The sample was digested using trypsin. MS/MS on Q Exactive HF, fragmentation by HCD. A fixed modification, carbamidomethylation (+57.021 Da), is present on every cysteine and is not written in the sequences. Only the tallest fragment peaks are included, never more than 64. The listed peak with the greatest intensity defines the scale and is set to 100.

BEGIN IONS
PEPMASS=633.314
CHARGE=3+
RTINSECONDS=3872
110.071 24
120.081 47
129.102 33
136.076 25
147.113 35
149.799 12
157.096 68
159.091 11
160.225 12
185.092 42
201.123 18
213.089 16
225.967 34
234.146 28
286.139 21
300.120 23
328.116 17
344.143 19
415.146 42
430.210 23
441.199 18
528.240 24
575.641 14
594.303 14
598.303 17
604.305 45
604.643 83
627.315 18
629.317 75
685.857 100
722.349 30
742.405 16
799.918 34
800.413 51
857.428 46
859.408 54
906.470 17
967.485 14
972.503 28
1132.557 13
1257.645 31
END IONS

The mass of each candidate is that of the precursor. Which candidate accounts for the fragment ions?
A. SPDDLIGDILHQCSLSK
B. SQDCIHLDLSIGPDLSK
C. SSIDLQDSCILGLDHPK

Candidate A: SPDDLIGDILHQCSLSK.

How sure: 0.99
Annotation: y12²⁺ at 685.857 | y16³⁺ isotope at 604.643 | y11²⁺ at 629.317 | a2 at 157.096 | y7 at 859.408 | y14²⁺ isotope at 800.413 | y15²⁺ at 857.428 | y16³⁺ at 604.305 | b2 at 185.092 | b4 at 415.146 | y1 at 147.113 | y14²⁺ at 799.918 | y1-H2O at 129.102 | y11 at 1257.645 | y6 at 722.349 | y2 at 234.146 | y8 at 972.503 | imm H at 110.071 | b5 at 528.240 | y7²⁺ at 430.210 | b3 at 300.120 | internal-IGD at 286.139 | internal-DDL at 344.143 | p-H2O³⁺ at 627.315 | internal-SL at 201.123 | internal-PDDL at 441.199 | internal-PDD at 328.116 | y13²⁺ at 742.405 | internal-PD at 213.089 | y5 at 594.303